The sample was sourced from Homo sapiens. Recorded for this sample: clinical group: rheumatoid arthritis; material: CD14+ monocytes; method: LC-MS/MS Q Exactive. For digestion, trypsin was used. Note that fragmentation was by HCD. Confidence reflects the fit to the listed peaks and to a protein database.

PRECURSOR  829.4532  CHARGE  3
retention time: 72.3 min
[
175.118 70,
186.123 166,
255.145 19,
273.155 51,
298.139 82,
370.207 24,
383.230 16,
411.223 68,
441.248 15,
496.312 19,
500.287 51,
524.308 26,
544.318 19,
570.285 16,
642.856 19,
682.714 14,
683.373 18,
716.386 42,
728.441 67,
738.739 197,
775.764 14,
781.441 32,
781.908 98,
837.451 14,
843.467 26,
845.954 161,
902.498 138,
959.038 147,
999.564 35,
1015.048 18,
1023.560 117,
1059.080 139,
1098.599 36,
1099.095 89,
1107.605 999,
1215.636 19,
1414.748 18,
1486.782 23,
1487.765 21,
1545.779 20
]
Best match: SGKPAELLKMFGIDRDAIAQAVR
Probability correct: 99%
Modifications: none | Monoisotopic mass: 2485.3475 Da | Intensity explained: 94% | Backbone bonds with an ion: 15 of 22 | Source protein: Transketolase (TKT, P29401) | Residues: 595-617 | Protein's organism: Homo sapiens | Precursor neutral mass: 2485.338 Da | Order not fixed by the main ion series: S1-G2, G12-D14, A17-I18, A19-V22
Marked peaks:
ion	m/z
y(1)	175.118
int. GK	186.123
b(3)-H2O	255.145
b(3)	273.155
int. PAE	298.139
b(4)	370.207
int. PAEL	411.223
b(5)	441.248
y(9)++	500.287
int. PAELL	524.308
y(5)	544.318
b(6)	570.285
y(12)++	642.856
b(7)	683.373
y(13)++	716.386
y(7)	728.441
y(20)+++	738.739
y(21)+++	781.441
y(14)++	781.908
y(8)	843.467
y(15)++	845.954
y(16)++	902.498
y(17)++	959.038
y(9)	999.564
y(18)-NH3++	1015.048
y(18)++	1023.560
y(19)++	1059.080
y(20)-NH3++	1099.095
y(20)++	1107.605
y(13)-NH3	1414.748
y(14)-NH3	1545.779